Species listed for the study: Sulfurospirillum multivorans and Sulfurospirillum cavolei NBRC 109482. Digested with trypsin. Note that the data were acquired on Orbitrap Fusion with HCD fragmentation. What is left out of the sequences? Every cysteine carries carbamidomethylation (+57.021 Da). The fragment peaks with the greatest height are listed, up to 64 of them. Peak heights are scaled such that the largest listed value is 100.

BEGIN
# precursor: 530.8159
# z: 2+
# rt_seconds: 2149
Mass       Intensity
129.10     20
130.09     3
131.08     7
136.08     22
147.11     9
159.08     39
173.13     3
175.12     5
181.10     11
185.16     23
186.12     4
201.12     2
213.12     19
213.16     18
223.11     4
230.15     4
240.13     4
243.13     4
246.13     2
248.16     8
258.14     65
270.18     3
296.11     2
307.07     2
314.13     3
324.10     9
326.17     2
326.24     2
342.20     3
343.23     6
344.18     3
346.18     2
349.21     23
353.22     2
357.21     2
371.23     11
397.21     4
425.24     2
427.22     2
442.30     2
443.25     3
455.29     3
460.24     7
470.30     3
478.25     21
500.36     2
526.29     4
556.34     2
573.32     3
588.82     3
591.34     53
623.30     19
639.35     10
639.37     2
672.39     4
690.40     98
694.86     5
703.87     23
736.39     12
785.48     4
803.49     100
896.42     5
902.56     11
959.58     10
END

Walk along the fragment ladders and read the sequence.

The precursor's neutral mass is 1059.617 Da, given m/z 530.8159 and charge 2+.

The y ladder begins at 19.018 (water plus a proton) and is read from the C-terminus:
y1 147.11: +128.09 = K
y2 248.16: +101.05 = T
y3 349.21: +101.05 = T
y4 478.25: +129.04 = E
y5 591.34: +113.09 = L/I
y6 690.40: +99.06 = V
y7 803.49: +113.09 = L/I
y8 902.56: +99.07 = V
y9 959.58: +57.02 = G
MH+ minus the last y ion: 101.04 = T

Reading the b ions from the N-terminus, with a proton (1.007) as the start:
b2 159.08: +158.07 = a gap that fits A + S, or G + T (order open)
b3 258.14: +99.06 = V
b4 371.23: +113.09 = L/I
b5 470.30: +99.07 = V

The assignment is TGVIVIETTK, and calculation gives its mass as 1059.618 Da. Caveat: nothing in these steps tells L from I.

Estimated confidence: secure
Peak labels:
129.10 y1-H2O
130.09 y1-NH3
131.08 a2
147.11 y1
159.08 b2
185.16 internal-VI-CO
213.16 internal-VI
230.15 a3
240.13 b3-H2O
243.13 internal-IE
248.16 y2
258.14 b3
270.18 internal-GVI
326.17 internal-IET-H2O
326.24 internal-IVI
342.20 internal-VIE
343.23 a4
344.18 internal-IET
349.21 y3
353.22 b4-H2O
371.23 b4
442.30 a5
443.25 internal-VIET
455.29 internal-IVIE
460.24 y4-H2O
470.30 b5
478.25 y4
573.32 y5-H2O
591.34 y5
672.39 y6-H2O
690.40 y6
785.48 y7-H2O
803.49 y7
902.56 y8
959.58 y9